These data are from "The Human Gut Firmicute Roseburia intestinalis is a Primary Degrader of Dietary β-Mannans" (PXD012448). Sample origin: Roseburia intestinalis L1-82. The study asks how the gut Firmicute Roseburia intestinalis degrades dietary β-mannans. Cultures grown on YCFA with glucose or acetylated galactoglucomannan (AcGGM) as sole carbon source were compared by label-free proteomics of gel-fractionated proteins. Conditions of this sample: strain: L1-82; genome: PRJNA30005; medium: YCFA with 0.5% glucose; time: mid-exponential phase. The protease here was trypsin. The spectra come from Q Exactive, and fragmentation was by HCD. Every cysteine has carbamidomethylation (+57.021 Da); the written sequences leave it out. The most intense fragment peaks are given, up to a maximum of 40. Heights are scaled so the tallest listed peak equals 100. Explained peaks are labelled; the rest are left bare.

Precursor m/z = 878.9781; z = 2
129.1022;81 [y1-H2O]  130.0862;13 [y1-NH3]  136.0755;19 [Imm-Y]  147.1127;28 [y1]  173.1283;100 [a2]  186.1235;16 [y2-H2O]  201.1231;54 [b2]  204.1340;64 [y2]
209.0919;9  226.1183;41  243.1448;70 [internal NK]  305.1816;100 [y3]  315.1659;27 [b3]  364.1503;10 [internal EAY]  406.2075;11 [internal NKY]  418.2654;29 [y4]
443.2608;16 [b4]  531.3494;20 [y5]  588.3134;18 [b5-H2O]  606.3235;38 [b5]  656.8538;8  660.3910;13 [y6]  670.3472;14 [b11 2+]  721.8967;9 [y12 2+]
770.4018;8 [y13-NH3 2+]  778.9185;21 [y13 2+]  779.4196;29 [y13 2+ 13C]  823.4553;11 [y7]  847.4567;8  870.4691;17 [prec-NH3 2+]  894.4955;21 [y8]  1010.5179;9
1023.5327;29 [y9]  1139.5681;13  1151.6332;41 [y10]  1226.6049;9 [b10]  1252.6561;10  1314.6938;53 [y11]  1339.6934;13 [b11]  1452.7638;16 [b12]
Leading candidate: TVNKYKEAYELLTGK, probability 0.99
Mass error: +0.5 ppm
Share of listed intensity explained: 91%
Organism: Roseburia intestinalis
Observed mass: 1755.942 Da